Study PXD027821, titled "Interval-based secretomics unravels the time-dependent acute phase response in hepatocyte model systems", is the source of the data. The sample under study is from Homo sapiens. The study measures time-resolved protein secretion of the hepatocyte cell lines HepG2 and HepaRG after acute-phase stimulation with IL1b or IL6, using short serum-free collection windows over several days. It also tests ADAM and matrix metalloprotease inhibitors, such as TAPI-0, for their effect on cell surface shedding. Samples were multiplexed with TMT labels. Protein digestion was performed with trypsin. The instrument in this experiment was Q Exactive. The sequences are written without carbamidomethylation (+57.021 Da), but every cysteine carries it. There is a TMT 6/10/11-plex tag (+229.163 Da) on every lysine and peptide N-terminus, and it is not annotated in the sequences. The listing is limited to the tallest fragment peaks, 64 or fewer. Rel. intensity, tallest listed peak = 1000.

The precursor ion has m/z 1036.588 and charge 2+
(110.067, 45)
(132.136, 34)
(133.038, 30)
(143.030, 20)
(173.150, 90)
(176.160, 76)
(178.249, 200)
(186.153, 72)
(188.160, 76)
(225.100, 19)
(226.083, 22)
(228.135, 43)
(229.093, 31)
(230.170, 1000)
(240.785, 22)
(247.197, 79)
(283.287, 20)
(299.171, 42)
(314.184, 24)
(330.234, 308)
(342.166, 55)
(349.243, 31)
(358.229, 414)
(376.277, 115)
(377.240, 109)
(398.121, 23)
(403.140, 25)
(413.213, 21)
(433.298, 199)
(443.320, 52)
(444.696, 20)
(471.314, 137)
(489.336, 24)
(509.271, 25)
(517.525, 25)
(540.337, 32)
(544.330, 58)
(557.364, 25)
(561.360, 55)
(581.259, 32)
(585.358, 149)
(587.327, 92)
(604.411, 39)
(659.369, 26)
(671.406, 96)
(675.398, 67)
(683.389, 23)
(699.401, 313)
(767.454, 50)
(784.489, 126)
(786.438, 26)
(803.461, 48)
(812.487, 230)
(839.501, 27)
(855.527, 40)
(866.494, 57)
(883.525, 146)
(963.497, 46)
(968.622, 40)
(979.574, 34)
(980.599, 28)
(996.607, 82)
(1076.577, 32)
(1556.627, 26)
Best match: QLNNLALLCQNQGK
Confidence in the match: confident
Mods: only the fixed ones; Calculated monoisotopic mass: 2071.1614 Da; Intensity explained: 72%; Bond coverage: 13 of 13; Measured neutral mass: 2071.161 Da; Order taken from the database: none
Fragment ions: internal LN = 228.135, internal NN = 229.093, tag ion = 230.170, internal NLA = 299.171, a1+ = 330.234, b1+ = 358.229, y1+ = 376.277, internal CQN = 403.140, internal NNLA = 413.213, y2+ = 433.298, a2+ = 443.320, b2+ = 471.314, y3-NH3+ = 544.330, a3+ = 557.364, y3+ = 561.360, b3+ = 585.358, a4+ = 671.406, y4+ = 675.398, b4+ = 699.401, a5+ = 784.489, y5-NH3+ = 786.438, y5+ = 803.461, b5+ = 812.487, a6+ = 855.527, b6-NH3+ = 866.494, b6+ = 883.525, y6+ = 963.497, b7-NH3+ = 979.574, b7+ = 996.607, y7+ = 1076.577